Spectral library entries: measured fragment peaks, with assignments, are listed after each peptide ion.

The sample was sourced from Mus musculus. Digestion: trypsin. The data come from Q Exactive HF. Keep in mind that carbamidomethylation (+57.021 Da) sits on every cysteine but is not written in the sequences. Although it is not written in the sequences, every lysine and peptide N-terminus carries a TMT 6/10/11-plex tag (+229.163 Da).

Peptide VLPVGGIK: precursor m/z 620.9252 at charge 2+
169.134,8 int. PV-CO
173.150,5
175.157,3
176.160,6
186.153,4
188.160,7
197.129,3 int. PV
229.167,3
230.170,100 whole tag
301.244,42 a1
311.171,6 int. PVGG
328.236,3
328.255,6
329.239,76 b1
349.245,3
376.276,36 y1
396.261,3
406.266,3
414.327,9 a2
424.256,5 int. PVGGI
442.323,38 b2
489.360,6 y2
539.377,3 b3
546.382,9 y3
588.875,4
603.403,33 y4
610.450,3 a4
626.350,5
638.444,4 b4
642.399,5
654.346,4
695.467,3 b5
702.473,7 y5
752.487,5 b6
767.430,5
799.525,46 y6
912.609,10 y7
1082.714,4
1083.728,6
1085.723,4
Chance of being right: 0.99

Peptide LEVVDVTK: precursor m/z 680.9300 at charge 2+
110.072,6
136.076,5
158.093,3
173.150,5
175.119,12
175.157,3
176.160,5
186.153,5
188.160,8
229.167,4
230.170,100 whole tag
284.125,4
288.203,27
315.260,14 a1
331.218,4
343.254,19 b1
349.244,7
359.213,7
376.276,23 y1
377.239,7
444.302,8 a2
472.297,37 b2
477.324,14 y2
489.361,4
543.373,7 a3
571.367,19 b3
576.393,20 y3
590.408,3
657.377,4
660.356,5
670.435,7 b4
691.420,11 y4
785.462,33 b5
790.489,8 y5
884.530,6 b6
889.559,6 y6
984.512,5
1018.600,6 y7
1202.738,4
1203.735,8
Chance of being right: 0.99

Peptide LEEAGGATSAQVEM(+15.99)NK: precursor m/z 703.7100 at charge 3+
101.072,45 Q immonium
110.072,10
120.081,11
146.093,33
171.077,6
175.119,14
176.160,6
183.077,6
188.160,7
201.124,8
212.103,14
230.171,100 whole tag
243.134,5
247.197,7
257.125,43 int. AGGA
273.213,17
301.244,15
303.224,8
306.700,6
315.260,6 a1
329.239,6
343.254,9 b1
370.209,11
376.276,59 y1
400.256,11
433.298,7
447.312,5
459.313,5
472.298,5 b2
489.361,12
490.320,15 y2
499.253,5
601.342,7 b3
648.392,6
729.396,5 b5
731.464,6
750.404,7
786.420,19 b6
857.458,8 b7
878.533,6
Chance of being right: 0.90

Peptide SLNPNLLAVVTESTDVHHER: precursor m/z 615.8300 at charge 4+
102.056,12 E immonium
110.072,18 H immonium
120.081,24
136.076,27
143.118,20 int. AV-CO
157.134,9 int. LA-CO
167.082,11
171.113,16 int. AV
175.119,36 y1
185.129,13 int. LA
201.124,9 int. VT
212.103,29 int. NP
230.170,38 whole tag
280.166,18
304.162,46 y2
317.202,12 b1
343.255,9
347.192,9
355.706,16
376.276,28
378.216,11
430.287,22 b2
434.758,14
441.221,18 y3
503.285,18
505.320,9
516.338,13 a3
544.330,100 b3
578.280,20 y4
595.003,29
641.421,17
666.349,11
677.349,23 y5
740.423,21
754.504,10
755.427,48 b5
868.512,13 b6
980.454,20 y8
1109.501,12 y9
1210.546,21 y10
Chance of being right: 0.90

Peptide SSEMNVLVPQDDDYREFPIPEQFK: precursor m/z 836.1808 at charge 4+
104.053,7 M immonium
115.087,5
120.081,7 F immonium
136.076,5 Y immonium
199.108,8 int. PE-CO
226.119,6 int. PQ
227.103,8 int. PE
230.170,23 whole tag
317.201,6 b1
355.162,5 int. PEQ
376.276,25 y1
389.684,6
439.218,6
439.253,7 y5 2+
473.329,4
523.345,21 y2
533.278,27 b3
569.744,4
583.741,4
634.377,6 y3-NH3
651.404,16 y3
664.318,25 b4
750.366,9 a5
777.359,4
778.361,100 b5
778.425,5
780.446,9 y4
841.960,15 y11 2+
849.434,16 a6
877.428,50 b6
877.503,27 y5
899.473,4 y12 2+
990.513,28 b7
1087.637,5 y7
1089.577,7 b8
1127.058,12 y16 2+
1138.478,4
1166.477,6
1348.618,12
1376.613,4
Chance of being right: 0.99